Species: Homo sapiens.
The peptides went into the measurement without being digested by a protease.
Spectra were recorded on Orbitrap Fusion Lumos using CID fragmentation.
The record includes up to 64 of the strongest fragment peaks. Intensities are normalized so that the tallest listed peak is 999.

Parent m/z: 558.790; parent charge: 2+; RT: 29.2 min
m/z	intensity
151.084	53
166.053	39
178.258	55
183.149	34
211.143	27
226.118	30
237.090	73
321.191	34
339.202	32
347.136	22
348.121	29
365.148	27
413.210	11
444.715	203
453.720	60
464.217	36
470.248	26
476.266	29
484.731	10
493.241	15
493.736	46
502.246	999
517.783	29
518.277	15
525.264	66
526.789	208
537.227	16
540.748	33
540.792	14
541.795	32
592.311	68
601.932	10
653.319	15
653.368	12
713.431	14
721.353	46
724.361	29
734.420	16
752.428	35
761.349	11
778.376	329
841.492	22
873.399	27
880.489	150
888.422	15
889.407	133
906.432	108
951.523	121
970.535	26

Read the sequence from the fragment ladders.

A neutral mass of 1115.565 Da follows from the precursor at m/z 558.790 with charge 2+.

y series from the C-terminal end, starting value H2O + H+ (19.018):
y1 166.053: +147.035 = M(+15.99)
y2 237.090: +71.037 = A
y3 365.148: +128.058 = Q
y4 464.217: +99.069 = V
y5 592.311: +128.094 = K
y6 721.353: +129.042 = E
y7 778.376: +57.023 = G
y8 906.432: +128.056 = Q
From the last y ion to the intact peptide (MH+): 210.14 = a gap (could be L/I + P, in either order)

For the b series, read from the N-terminus and start from a proton (1.007):
b2 211.143: +210.136 = a gap (could be L/I + P, in either order)
b3 339.202: +128.059 = Q
b 525.264: +186.062 = a gap (could be W, or A + D, or E + G, in either order)
b 752.428: +227.164 = a gap (could be K + V, in either order)
b 880.489: +128.061 = Q
b 951.523: +71.034 = A
Subtracting water and the last b ion from MH+: 147.04 = M(+15.99)

Result: [210.136]QGEKVQAM(ox), incomplete where a mass is shown.

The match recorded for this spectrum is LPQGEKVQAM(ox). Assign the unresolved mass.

210.136 = LP (calculated 210.137)
Whole peptide: calculated 1115.564 Da, measured 1115.565.

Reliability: high
Identified fragments:
y1: 166.053
a2: 183.149
b2: 211.143
int. PQ: 226.118
y2: 237.090
b3-H2O: 321.191
b3: 339.202
y3-H2O: 347.136
y3-NH3: 348.121
y3: 365.148
y8-H2O 2+: 444.715
y8 2+: 453.720
y4: 464.217
y9-CH4SO 2+: 470.248
b9 2+: 476.266
y9-H2O 2+: 493.241
y9-NH3 2+: 493.736
y9 2+: 502.246
b5: 525.264
parent-CH4SO 2+: 526.789
y5: 592.311
y6: 721.353
b7-H2O: 734.420
b7: 752.428
y7-NH3: 761.349
y7: 778.376
b8: 880.489
y8-H2O: 888.422
y8-NH3: 889.407
y8: 906.432
b9: 951.523